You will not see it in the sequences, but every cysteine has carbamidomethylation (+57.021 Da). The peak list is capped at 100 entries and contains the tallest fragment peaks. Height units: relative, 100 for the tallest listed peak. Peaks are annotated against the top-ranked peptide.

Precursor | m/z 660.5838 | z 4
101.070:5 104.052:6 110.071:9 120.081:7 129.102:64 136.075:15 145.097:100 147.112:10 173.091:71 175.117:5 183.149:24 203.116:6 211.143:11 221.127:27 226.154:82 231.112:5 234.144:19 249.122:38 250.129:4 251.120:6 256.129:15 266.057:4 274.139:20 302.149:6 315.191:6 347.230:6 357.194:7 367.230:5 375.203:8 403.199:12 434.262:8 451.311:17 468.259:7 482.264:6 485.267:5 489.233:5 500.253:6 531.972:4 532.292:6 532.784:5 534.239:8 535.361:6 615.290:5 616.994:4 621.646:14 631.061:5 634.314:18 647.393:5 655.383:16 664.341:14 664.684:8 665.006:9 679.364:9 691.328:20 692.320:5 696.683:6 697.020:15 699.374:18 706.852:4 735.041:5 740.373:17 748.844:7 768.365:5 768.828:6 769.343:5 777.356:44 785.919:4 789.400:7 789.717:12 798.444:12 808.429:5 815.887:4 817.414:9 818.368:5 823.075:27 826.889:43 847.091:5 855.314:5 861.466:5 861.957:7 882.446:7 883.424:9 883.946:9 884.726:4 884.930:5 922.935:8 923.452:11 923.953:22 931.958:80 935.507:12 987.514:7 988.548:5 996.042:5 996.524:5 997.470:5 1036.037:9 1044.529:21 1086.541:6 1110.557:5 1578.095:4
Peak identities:
a2 145.097
internal PK 226.154
y18 2+ 931.958
b2 173.091
y1-H2O 129.102
y15 2+ 777.356
y16 2+ 826.889
internal TF 249.122
internal TF-CO 221.127
y23 3+ 823.075
internal PI-CO 183.149
y18-NH3 2+ iso1 923.953
y20 2+ 1044.529
b3 274.139
y13 2+ 691.328
y2 234.144
y6 699.374
y12 2+ 634.314
y21 3+ 740.373
y20 3+ iso1 697.020
b3-H2O 256.129
y19 3+ 664.341
y18 3+ 621.646
b4-H2O 403.199
y7 798.444
y8 935.507
y18-NH3 2+ 923.452
internal PI 211.143
y1 147.112
imm H 110.071
y17 2+ 883.424
b5-H2O 534.239
y4 434.262
internal MPK 357.194
b9 987.514
y14 2+ 748.844
y22 3+ 789.400
imm F 120.081
y8 2+ 468.259
y20 3+ 696.683
internal PKPIV 535.361
y3 347.230
imm M 104.052
b9-H2O 2+ 485.267
internal TF-H2O 231.112
y16-NH3 2+ 818.368
internal PIVG 367.230
imm Q 101.070
b14-NH3 2+ 706.852
ID: TATFMPKPIVGDNGSGMHVHQSLSK
Confidence: 99%
Other candidates: none found
PTMs: none | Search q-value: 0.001 | Precursor neutral mass: 2638.306 Da | Order not fixed by the main ion series: T1-A2, G14-M17, H20-Q21

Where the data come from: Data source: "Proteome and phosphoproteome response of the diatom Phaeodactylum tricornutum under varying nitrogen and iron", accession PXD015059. Sample conditions: organism: Phaeodactylum tricornutum; material: cells. Digestion protease: trypsin. MS instrument: LTQ Orbitrap Velos.